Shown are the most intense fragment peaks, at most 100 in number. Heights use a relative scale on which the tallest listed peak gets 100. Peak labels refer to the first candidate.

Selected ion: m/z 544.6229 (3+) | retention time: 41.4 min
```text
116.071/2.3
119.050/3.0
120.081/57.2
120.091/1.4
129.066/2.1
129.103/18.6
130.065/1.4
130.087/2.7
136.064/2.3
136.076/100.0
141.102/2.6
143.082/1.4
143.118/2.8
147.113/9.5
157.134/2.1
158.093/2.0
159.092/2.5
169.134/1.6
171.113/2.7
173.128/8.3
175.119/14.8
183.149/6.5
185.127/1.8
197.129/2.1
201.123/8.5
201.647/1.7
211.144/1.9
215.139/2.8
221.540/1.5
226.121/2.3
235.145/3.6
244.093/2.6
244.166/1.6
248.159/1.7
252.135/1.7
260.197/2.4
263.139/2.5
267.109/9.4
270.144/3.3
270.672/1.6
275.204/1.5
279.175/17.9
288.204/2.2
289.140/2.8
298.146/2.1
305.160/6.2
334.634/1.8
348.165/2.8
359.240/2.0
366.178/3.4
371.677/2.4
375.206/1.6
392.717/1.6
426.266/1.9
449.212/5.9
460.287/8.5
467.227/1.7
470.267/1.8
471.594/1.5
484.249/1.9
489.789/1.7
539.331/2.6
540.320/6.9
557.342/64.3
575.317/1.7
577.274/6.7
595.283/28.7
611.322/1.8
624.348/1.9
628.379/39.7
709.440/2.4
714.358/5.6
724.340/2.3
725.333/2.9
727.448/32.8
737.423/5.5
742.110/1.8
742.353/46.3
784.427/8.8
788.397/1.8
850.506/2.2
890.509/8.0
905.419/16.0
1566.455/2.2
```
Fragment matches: immonium Y = 136.076 | y5 = 557.342 | immonium F = 120.081 | b6 = 742.353 | y6 = 628.379 | y7 = 727.448 | b5 = 595.283 | y5²⁺ = 279.175 | b7 = 905.419 | y1 = 175.119 | b2 = 267.109 | int(VT) = 201.123 | y4 = 460.287 | int(VT-CO) = 173.128 | y8 = 890.509 | y5-NH3 = 540.320 | b5-H2O = 577.274 | b4-H2O = 449.212 | a6 = 714.358 | int(YV-CO) = 235.145 | b3 = 366.178 | int(APT) = 270.144 | b6-NH3 = 725.333 | b3-H2O = 348.165 | int(VA-CO) = 143.118 | b5-H2O²⁺ = 289.140 | int(VA) = 171.113 | y5-H2O = 539.331 | int(YV) = 263.139 | b6²⁺ = 371.677 | y7-H2O = 709.440 | b6-H2O = 724.340 | y2 = 288.204 | b5²⁺ = 298.146 | int(AL-CO) = 157.134 | y1-NH3 = 158.093 | y3 = 359.240 | int(AL) = 185.127 | int(APT-H2O) = 252.135 | b4 = 467.227
ID: HEVTQFYVAPTALR - 0.99
Mods: none
Calculated mass: 1630.8467 Da
Precursor error: +0.1 ppm
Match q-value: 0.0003
Source protein: Acetyl-coenzyme A synthetase (BJF96_g449, A0A444S1H1)
Residues: 365-378
Organism: Verticillium dahliae
Observed mass: 1630.847 Da
Order taken from the database: H1-E2

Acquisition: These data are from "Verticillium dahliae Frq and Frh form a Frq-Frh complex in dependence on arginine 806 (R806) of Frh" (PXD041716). Species: Verticillium dahliae JR2. Mycelia grown 2 days in simulated xylem medium in light; GFP-trap pull-down; chloroform-methanol extraction; trypsin digestion with RapiGest; StageTip cleanup; LC-MS/MS on Q Exactive HF (HCD); MaxQuant/Perseus label-free analysis. Recorded for this sample: strain: JR2; material: mycelium; medium: simulated xylem medium (liquid); time: 2 days. Proteolytic enzyme: trypsin. Fragment spectra were generated by HCD and measured on Q Exactive HF.